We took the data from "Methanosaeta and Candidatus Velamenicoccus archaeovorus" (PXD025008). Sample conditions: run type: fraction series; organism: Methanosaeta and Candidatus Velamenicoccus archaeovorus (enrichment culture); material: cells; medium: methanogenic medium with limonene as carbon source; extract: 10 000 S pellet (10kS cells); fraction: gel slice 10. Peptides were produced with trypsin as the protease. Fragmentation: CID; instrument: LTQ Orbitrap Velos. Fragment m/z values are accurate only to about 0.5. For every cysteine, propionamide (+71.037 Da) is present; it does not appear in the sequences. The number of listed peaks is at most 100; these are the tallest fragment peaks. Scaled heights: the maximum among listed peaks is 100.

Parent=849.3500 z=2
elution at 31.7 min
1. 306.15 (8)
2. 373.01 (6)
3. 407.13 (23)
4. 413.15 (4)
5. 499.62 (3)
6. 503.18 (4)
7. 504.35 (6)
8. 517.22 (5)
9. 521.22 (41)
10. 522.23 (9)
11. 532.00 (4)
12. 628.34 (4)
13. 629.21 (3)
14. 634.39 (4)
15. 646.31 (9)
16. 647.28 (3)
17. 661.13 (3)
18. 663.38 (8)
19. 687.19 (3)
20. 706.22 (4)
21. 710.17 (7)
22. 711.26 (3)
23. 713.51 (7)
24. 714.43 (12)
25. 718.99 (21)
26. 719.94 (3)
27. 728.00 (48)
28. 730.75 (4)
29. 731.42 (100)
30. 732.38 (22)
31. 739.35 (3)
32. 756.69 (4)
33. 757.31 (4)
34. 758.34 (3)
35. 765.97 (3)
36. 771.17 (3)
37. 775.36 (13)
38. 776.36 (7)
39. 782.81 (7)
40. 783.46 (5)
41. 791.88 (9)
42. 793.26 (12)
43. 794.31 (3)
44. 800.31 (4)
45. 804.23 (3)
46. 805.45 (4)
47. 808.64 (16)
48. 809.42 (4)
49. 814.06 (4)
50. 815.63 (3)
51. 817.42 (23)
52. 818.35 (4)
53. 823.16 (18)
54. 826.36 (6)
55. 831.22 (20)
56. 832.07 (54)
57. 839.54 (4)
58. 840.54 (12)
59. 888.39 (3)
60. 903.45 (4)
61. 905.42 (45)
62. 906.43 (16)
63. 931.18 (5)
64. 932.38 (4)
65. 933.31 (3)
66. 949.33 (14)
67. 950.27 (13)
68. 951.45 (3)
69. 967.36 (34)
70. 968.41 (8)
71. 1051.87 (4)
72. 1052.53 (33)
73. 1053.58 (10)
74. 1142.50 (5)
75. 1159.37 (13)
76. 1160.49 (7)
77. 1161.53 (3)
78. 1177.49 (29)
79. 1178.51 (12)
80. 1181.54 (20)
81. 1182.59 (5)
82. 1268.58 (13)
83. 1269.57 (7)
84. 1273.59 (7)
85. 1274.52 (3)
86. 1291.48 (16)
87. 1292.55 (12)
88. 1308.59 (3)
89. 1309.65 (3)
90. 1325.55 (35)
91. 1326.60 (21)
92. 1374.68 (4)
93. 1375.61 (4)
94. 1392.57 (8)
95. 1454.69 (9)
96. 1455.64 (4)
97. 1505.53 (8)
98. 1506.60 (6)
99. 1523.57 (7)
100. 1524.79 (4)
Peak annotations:
mz,ion
306.15,y2
407.13,y3
521.22,y4
634.39,y5
731.42,y6
905.42,y7
1052.53,y8
1181.54,y9
1268.58,y10
1325.55,y11
663.38,y11^2
1454.69,y12
728.00,y12^2
791.88,y13^2
517.22,b5
646.31,b6
793.26,b7
967.36,b8
1177.49,b10
1291.48,b11
1392.57,b12
1523.57,b13
503.18,y4-H2O
504.35,y4-NH3
714.43,y6-NH3
888.39,y7-NH3
1308.59,y11-NH3
718.99,y12-H2O^2
413.15,b4-NH3
628.34,b6-H2O
775.36,b7-H2O
949.33,b8-H2O
1159.37,b10-H2O
1273.59,b11-H2O
1375.61,b12-NH3
1505.53,b13-H2O
840.54,parent-H2O^2
522.23,y4 isotope
647.28,b6 isotope
732.38,y6 isotope
794.31,b7 isotope
906.43,y7 isotope
968.41,b8 isotope
1053.58,y8 isotope
1178.51,b10 isotope
1182.59,y9 isotope
1269.57,y10 isotope
1292.55,b11 isotope
1309.65,y11-NH3 isotope
1326.60,y11 isotope
1455.64,y12 isotope
Possible sequences: {"DQEGSEM(ox)CPINTMR": "secure, 99%"}
Formula: C65H108N20O27S3
Calculated monoisotopic mass: 1696.6855 Da
Error: -0.0 ppm
Share of listed intensity explained: 70%
Cleavages seen: 13 of 13
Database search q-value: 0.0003
Observed mass: 1696.685 Da